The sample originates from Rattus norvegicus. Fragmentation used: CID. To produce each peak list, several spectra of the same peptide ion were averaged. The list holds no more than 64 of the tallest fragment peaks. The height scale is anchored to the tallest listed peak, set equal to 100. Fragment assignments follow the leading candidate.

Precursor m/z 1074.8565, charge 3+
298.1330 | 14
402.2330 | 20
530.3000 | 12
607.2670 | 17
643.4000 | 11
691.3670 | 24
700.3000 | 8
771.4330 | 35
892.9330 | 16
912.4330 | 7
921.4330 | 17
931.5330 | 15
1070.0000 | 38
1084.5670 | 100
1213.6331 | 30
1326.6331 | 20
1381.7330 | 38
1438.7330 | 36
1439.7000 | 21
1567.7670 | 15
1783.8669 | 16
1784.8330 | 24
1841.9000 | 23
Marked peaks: 402.23 (y4+), 530.30 (y5+), 643.40 (y6+), 771.43 (y8+), 1084.57 (y11+), 1213.63 (y12+), 1381.73 (y14+), 691.37 (y14++), 1438.73 (y15+), 1567.77 (y16+), 1783.87 (y18+), 607.27 (b11++), 1326.63 (b12+), 1439.70 (b13+), 1784.83 (b16+), 892.93 (b16++), 1841.90 (b17+), 921.43 (b17++), 1070.00 (b20++), 912.43 (b17-H2O++)
Candidate sequences: {"LPHNATTGYEELLSEEGPAEPTDGALQGGLR": 0.90}
Mods: none; Elemental formula: C138H216N38O51; Calculated mass: 3221.5477 Da; Cleavages seen: 12 of 30; Protein match: Protein bassoon (Bsn, O88778); Protein positions: 893-923; Organism: Rattus norvegicus; Residues whose order the peaks leave open: L1-E11, S14-E15, P18-A19, P21-D23, G24-A25, G28-R31